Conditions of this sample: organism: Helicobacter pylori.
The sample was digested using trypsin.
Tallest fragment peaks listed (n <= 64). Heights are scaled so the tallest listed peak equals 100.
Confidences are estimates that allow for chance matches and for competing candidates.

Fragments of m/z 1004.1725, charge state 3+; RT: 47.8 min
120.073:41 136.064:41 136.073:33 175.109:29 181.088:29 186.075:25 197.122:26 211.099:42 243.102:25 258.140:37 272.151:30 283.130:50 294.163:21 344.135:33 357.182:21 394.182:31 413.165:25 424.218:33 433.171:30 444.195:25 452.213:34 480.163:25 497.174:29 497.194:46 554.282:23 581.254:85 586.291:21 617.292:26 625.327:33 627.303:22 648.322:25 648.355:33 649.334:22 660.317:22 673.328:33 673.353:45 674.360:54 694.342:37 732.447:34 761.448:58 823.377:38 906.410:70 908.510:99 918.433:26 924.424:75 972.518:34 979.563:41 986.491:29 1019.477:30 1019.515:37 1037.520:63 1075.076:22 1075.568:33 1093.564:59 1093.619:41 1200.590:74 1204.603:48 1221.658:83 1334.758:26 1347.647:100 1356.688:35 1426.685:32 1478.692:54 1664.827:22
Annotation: 648.355 = y6, 761.448 = y7 +I, 908.510 = y8 +F, 979.563 = y9 +A, 1093.619 = y10 +N, 1221.658 = y11 +Q, 1334.758 = y12 +L, 694.342 = b6, 924.424 = b8 +ET, 1037.520 = b9 +L, 1200.590 = b10 +Y, 1347.647 = b11 +F, 1478.692 = b12 +M, 1019.515 = b9-H2O, 424.218 = int LYF, 625.327 = int PTLQNA, 136.073 = Imm-Y
Candidates, best first:
1. SLNHELETLYFMPTLQNAFISSSIVR: high, 99%
Precursor error: -10.4 ppm
Matched intensity: 37%
Bond coverage: 13 of 25